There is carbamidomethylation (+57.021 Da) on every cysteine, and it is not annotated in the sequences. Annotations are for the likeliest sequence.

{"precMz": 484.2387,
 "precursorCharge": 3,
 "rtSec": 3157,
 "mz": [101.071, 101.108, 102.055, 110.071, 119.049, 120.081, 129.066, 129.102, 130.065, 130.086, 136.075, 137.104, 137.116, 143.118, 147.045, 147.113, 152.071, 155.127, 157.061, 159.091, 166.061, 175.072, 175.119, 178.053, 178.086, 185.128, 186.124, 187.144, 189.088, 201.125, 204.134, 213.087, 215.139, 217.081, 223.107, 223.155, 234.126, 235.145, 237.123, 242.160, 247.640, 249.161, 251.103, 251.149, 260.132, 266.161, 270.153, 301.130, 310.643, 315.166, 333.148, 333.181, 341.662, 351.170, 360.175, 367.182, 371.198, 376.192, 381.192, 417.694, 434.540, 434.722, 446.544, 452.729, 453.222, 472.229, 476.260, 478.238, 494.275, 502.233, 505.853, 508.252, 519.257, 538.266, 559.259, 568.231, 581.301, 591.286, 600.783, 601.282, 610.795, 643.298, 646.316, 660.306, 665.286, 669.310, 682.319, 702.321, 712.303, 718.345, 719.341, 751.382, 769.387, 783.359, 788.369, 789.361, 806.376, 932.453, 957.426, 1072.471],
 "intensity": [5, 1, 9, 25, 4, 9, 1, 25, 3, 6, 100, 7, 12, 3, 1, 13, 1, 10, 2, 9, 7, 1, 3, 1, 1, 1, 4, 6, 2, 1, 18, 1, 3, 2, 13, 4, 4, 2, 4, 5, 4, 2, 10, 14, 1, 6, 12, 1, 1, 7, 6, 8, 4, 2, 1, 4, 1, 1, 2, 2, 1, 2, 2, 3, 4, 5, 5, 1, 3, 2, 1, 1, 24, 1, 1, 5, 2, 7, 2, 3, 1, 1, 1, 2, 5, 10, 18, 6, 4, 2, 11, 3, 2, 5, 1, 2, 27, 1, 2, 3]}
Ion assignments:
  101.108 imm. K
  102.055 imm. E
  110.071 imm. H
  129.102 y1-H2O
  130.086 y1-NH3
  136.075 imm. Y
  147.113 y1
  157.061 internal SS-H2O
  159.091 imm. W
  175.072 internal SS
  186.124 y2-H2O
  189.088 internal ST
  204.134 y2
  223.155 a2
  247.640 b4^2+
  251.149 b2
  260.132 y4^2+
  266.161 internal HK
  315.166 y3-H2O
  333.148 y5-NH3^2+
  333.181 y3
  341.662 y5^2+
  376.192 b7-H2O^2+
  446.544 y11^3+
  476.260 b4-H2O
  478.238 precursor-H2O^3+
  494.275 b4
  502.233 y4-NH3
  519.257 y4
  581.301 b5
  600.783 y10^2+
  660.306 y11-H2O^2+
  665.286 y5-NH3
  669.310 y11^2+
  682.319 y5
  751.382 b7-H2O
  769.387 b7
  783.359 y6
  932.453 b8
  957.426 y8
  1072.471 y9
Peptide: IHKN[+0.9840]SSTYWEGK
Estimated probability: 99%
Alternatives: -
Elemental formula: C65H95N17O21 | Monoisotopic mass: 1449.6888 Da | Error: +3.7 ppm | Backbone bonds with an ion: 11 of 11 | Precursor neutral mass: 1449.694 Da | Stretches of unproven order: none

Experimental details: Derived from Homo sapiens. Sample details: material: prostate tissue (FFPE radical prostatectomy); extract: whole cell protein extract, SAX fractionated; method: Super-SILAC spike-in reference, Q Exactive. The protein sample was treated with trypsin for digestion. The fragments were produced by HCD.